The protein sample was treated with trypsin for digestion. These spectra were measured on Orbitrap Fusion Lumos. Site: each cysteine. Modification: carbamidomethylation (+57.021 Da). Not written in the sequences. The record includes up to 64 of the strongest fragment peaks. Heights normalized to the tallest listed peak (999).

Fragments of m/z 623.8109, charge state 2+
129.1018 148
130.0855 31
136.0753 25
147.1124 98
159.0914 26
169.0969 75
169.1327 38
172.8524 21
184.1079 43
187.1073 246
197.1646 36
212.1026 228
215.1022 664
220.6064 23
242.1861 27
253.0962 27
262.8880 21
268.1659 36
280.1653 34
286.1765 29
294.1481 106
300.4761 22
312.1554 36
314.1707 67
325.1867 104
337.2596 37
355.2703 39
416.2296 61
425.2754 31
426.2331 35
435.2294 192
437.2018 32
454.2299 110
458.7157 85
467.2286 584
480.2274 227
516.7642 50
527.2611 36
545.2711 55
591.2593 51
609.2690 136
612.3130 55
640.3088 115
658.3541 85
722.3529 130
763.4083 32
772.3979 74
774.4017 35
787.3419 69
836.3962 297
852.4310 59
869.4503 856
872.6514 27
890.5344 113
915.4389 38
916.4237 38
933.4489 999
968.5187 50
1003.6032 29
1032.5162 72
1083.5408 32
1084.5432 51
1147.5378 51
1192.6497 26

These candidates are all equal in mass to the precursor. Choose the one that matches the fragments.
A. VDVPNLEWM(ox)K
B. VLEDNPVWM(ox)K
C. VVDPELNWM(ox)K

Option A.

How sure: very strong, 99%
Peak labels:
933.4489	y(7)+
869.4503	y(7)-CH4SO+
215.1022	b(2)+
467.2286	y(7)++
836.3962	y(6)+
187.1073	a(2)+
212.1026	PN internal
480.2274	y(3)+
435.2294	y(7)-CH4SO++
129.1018	y(1)-H2O+
609.2690	y(4)+
722.3529	y(5)+
640.3088	PNLEW internal
454.2299	PNLE internal
294.1481	y(2)+
325.1867	PNL internal
147.1124	y(1)+
458.7157	y(7)-NH3++
658.3541	y(5)-CH4SO+
772.3979	y(6)-CH4SO+
1032.5162	y(8)+
787.3419	PNLEWM(ox) internal
314.1707	b(3)+
416.2296	y(3)-CH4SO+
545.2711	y(4)-CH4SO+
591.2593	y(4)-H2O+
1147.5378	y(9)+
516.7642	y(8)++
968.5187	y(8)-CH4SO+
184.1079	PN-CO internal
915.4389	y(7)-H2O+
916.4237	y(7)-NH3+
312.1554	DVP internal
1083.5408	y(9)-CH4SO+
130.0855	y(1)-NH3+
286.1765	a(3)+
159.0914	imm. W